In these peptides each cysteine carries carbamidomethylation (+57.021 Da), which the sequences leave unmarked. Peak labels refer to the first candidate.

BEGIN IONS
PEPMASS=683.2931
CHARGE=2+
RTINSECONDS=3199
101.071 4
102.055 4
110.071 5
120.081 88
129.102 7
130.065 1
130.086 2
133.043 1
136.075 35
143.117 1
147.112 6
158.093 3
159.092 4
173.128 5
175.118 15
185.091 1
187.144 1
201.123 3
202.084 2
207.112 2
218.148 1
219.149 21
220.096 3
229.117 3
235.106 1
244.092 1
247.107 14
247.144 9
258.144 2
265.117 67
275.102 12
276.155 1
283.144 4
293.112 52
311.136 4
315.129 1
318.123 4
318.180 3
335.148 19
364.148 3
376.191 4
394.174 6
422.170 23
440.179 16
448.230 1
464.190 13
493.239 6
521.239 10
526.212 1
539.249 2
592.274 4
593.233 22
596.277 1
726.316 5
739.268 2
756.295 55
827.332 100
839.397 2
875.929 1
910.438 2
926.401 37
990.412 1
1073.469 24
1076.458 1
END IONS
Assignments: 175.118 is y_1, 335.148 is y_2, 464.190 is y_3, 593.233 is y_4, 756.295 is y_5, 827.332 is y_6, 926.401 is y_7, 1073.469 is y_8, 293.112 is b_2, 440.179 is b_3, 539.249 is b_4, 158.093 is y_1-NH3, 318.123 is y_2-NH3, 739.268 is y_5-NH3, 275.102 is b_2-H2O, 422.170 is b_3-H2O, 521.239 is b_4-H2O, 592.274 is b_5-H2O, 102.055 is a_1, 265.117 is a_2, 207.112 is int AY-CO, 219.149 is int FV-CO, 235.106 is int AY, 247.144 is int FV, 283.144 is int YF-CO, 311.136 is int YF, 318.180 is int FVA, 364.148 is int AYE, 120.081 is imm(F), 133.043 is imm(C(cam)), 136.075 is imm(Y)
Proposed sequence: EYFVAYEECR (prob. 0.99)
Modified residues: only the fixed ones | Calculated monoisotopic mass: 1364.5707 Da | Intensity explained: 86% | Source protein: Prolyl 3-hydroxylase 1 (P3H1, Q32P28) | Residues: 234-243 | Residues whose order the peaks leave open: E1-Y2

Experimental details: The origin of the sample is Homo sapiens. Conditions of this sample: strain: K562; treatment: none (nuclear proteome); extract: nuclear extract, FASP digest; method: label-free, SAX fractionation; fraction: SAX pH 3. Fragmentation = HCD.